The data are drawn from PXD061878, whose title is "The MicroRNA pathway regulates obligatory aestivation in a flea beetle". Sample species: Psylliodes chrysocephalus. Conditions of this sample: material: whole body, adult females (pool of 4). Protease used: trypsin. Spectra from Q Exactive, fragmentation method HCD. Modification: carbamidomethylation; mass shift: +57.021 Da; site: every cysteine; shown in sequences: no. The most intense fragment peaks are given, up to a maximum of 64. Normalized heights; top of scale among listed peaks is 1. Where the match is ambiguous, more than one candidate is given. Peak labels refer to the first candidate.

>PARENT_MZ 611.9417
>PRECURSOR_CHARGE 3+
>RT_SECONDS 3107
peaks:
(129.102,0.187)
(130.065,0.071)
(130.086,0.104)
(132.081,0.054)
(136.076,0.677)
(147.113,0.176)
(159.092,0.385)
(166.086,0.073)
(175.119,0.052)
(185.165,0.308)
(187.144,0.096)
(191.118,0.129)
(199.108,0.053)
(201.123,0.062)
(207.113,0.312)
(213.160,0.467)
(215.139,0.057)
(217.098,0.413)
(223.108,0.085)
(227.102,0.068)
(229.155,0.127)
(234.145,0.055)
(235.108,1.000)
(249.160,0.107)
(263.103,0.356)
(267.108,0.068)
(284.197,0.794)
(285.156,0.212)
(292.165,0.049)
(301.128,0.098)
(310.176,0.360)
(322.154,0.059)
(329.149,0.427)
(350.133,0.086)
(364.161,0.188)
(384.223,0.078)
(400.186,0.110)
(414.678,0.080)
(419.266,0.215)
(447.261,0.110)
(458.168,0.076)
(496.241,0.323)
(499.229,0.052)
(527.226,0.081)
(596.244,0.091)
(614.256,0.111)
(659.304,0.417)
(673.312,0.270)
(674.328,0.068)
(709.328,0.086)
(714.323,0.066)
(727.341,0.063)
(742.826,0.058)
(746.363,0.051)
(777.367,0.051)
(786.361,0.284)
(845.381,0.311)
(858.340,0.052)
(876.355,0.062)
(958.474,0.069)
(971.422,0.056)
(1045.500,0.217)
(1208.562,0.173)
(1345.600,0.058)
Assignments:
y_1-18 129.102
y_1-17 130.086
Y immonium 136.076
y_1 147.113
W immonium 159.092
int. PE-28 199.108
int. SI 201.123
int. PE 227.102
a_2 235.108
b_2 263.103
int. EH 267.108
y_2-18 292.165
int. HY 301.128
y_2 310.176
int. YGE 350.133
int. PEH 364.161
y_6-17^2 414.678
y_4 496.241
int. PEHY 527.226
int. PEHYS 614.256
y_5 659.304
y_10^2 673.312
int. PEHYSI 727.341
y_12^2 786.361
y_6 845.381
b_7-18 858.340
b_7 876.355
y_7 958.474
b_8-18 971.422
y_8 1045.500
y_9 1208.562
Candidates: {"FDPEHYSIWYGEYK": "firm, 99%"}
Mods: none; Precursor mass error: -0.7 ppm; Share of listed intensity explained: 56%; Cleavages seen: 10 of 13; Protein's organism: Psylliodes chrysocephalus